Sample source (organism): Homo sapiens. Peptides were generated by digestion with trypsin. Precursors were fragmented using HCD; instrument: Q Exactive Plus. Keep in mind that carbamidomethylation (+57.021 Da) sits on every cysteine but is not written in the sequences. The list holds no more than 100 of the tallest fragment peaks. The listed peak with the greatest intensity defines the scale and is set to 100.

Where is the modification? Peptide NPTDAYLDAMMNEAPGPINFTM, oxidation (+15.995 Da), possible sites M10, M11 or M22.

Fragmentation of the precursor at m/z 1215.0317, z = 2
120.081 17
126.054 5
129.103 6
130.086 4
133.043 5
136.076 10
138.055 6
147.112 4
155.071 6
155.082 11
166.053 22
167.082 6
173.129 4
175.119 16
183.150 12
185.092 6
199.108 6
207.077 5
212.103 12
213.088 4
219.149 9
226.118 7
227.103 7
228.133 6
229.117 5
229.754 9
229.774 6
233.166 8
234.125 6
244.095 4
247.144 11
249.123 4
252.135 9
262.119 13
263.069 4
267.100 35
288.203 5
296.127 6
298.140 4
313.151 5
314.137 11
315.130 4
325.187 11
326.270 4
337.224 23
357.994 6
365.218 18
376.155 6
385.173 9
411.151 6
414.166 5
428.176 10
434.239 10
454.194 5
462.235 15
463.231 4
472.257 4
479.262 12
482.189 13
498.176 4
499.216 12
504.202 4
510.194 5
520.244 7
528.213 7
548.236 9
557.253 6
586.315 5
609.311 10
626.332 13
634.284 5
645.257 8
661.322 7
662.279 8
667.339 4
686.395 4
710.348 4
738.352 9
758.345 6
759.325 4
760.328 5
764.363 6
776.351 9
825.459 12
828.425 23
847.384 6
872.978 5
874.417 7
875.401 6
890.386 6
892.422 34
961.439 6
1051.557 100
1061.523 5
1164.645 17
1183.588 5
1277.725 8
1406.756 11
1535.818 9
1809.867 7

M22 bears the modification, and the peptide is NPTDAYLDAMMNEAPGPINFTM[Oxidation]. It is M22, and not M11, that fits y1 at 166.053, y2 at 267.100 and y8 at 892.422. Judged by y1 at 166.053, y2 at 267.100 and y8 at 892.422, the fit is to M22 and not to M10.

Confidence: 0.99
Fragment ions:
  267.100 y2
  892.422 y8
  828.425 y8-CH4SO
  166.053 y1
  365.218 int(PGPI)
  120.081 imm(F)
  482.189 b5-NH3
  626.332 int(PGPINF)
  212.103 b2
  499.216 b5
  479.262 int(PGPIN)
  325.187 int(PIN)
  314.137 int(PTD)
  136.076 imm(Y)
  428.176 b4
  548.236 int(PTDAY)
  385.173 int(PTDA)
  252.135 int(PGP)
  738.352 y6
  645.257 b6-NH3
  662.279 b6
  226.118 int(APG)
  661.322 int(PTDAYL)
  874.417 y8-H2O
  528.213 y4
  411.151 b4-NH3
  758.345 b7-NH3
  296.127 b3-NH3
  875.401 y8-NH3
  961.439 b9
  890.386 b8
  414.166 y3
  313.151 b3
  634.284 a6
  315.130 int(NEA)
  472.257 int(PINF)
  298.140 int(EAP)